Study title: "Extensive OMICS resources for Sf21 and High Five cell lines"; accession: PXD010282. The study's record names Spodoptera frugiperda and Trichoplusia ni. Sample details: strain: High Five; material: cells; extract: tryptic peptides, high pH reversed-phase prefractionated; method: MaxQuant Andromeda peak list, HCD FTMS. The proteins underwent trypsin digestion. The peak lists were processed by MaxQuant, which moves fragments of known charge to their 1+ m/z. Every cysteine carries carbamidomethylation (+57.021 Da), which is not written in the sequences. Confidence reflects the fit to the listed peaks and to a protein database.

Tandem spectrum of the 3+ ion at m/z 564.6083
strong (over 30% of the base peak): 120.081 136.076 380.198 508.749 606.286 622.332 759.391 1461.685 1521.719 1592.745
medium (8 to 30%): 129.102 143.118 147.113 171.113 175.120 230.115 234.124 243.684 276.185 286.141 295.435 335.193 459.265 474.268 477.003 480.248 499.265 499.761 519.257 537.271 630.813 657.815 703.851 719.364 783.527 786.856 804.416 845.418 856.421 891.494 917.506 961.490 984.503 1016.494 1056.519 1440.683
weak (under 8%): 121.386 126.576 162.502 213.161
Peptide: VADFGFAQHLSAESGR (confident, 99%)
Monoisotopic mass: 1690.8063 Da
Explained intensity: 29%
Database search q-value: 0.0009
Species: Trichoplusia ni
Peak assignments: 120.081 immonium F | 143.118 a2 | 171.113 b2 | 175.120 y1 | 286.141 b3 | 519.257 y5 | 606.286 y6 | 703.851 y13++ | 719.364 y7 | 856.421 y8 | 984.503 y9 | 1521.719 y14 | 1592.745 y15